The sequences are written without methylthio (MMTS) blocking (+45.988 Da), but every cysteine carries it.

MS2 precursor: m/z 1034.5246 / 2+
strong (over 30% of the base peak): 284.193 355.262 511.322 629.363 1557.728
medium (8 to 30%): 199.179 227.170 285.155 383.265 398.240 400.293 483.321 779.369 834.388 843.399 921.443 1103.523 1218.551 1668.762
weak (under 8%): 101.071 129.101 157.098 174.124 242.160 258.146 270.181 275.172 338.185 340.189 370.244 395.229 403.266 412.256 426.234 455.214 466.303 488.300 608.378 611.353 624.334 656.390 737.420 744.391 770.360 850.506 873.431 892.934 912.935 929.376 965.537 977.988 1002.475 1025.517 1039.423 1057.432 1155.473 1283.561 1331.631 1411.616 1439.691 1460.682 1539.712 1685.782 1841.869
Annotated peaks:
- 275.172: y2
- 403.266: y3
- 629.363: y5
- 744.391: y6
- 873.431: y7
- 1002.475: y8
- 1103.523: y9
- 1218.551: y10
- 1331.631: y11
- 1460.682: y12
- 1557.728: y13
- 779.369: y13^2
- 1685.782: y14
- 843.399: y14^2
- 892.934: y15^2
- 1841.869: y16
- 921.443: y16^2
- 977.988: y17^2
- 383.265: b4
- 511.322: b5
- 608.378: b6
- 737.420: b7
- 850.506: b8
- 965.537: b9
- 1439.691: b13
- 129.101: y1-H2O
- 258.146: y2-NH3
- 611.353: y5-H2O
- 1539.712: y13-H2O
- 770.360: y13-H2O^2
- 1668.762: y14-NH3
- 834.388: y14-H2O^2
- 912.935: y16-NH3^2
- 199.179: a2
- 1025.517: precursor-H2O^2
- 157.098: GV internal
- 270.181: IGV internal
- 285.155: GVQ internal
- 340.189: PEI internal
- 398.240: IGVQ internal
- 455.214: PEID internal
- 101.071: imm(Q)
Candidate: LIGVQPEIDTEEDPEKQK
Conf.: very strong
Mods: none
Chemical formula: C89H146N22O34
Calculated monoisotopic mass: 2067.0372 Da
Matched intensity: 75%
Bond coverage: 15 of 17
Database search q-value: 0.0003
Observed mass: 2067.035 Da
Stretches of unproven order: P14-E15, Q17-K18

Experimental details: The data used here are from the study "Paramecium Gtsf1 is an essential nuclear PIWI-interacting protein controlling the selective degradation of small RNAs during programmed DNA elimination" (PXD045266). Source species: Paramecium triaurelia. Sample details: strain: 51; material: whole cells; time: about 1.5 h before onset of autogamy; extract: anti-FLAG immunoprecipitation. Protein cleavage by trypsin. Analysis was carried out on LTQ Orbitrap Elite.